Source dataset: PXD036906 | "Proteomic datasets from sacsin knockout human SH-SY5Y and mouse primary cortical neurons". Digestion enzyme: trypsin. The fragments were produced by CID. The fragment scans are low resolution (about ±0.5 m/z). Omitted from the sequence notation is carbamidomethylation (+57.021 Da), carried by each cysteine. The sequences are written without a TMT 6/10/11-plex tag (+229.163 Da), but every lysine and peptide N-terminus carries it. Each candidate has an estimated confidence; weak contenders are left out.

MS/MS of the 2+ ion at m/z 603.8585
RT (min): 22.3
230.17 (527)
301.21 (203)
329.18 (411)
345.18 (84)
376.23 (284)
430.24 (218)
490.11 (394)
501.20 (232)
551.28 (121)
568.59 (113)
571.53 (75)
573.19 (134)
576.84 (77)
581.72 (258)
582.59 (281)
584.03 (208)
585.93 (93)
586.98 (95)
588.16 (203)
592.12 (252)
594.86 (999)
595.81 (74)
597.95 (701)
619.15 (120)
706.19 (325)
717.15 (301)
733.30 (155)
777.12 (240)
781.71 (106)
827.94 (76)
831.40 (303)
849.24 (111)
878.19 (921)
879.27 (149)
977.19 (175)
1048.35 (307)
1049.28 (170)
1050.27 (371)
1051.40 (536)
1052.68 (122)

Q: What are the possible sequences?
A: VTASENK
How sure: confident

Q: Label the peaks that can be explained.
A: 301.21 a1+; 329.18 b1+; 376.23 y1+; 430.24 b2+; 490.11 y2+; 501.20 b3+; 588.16 b4+; 594.86 parent-H2O++; 619.15 y3+; 706.19 y4+; 717.15 b5+; 777.12 y5+; 831.40 b6+; 878.19 y6+; 879.27 y6+ isotope

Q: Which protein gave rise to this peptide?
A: Sacsin (Sacs, Q9JLC8), residues 333 to 339.

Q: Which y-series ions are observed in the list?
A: y1, y2, y3, y4, y5 and y6.

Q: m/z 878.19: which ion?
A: Ion: y6+. m/z: 878.19. Corresponds to the last 6 residues (TASENK), charge 1+.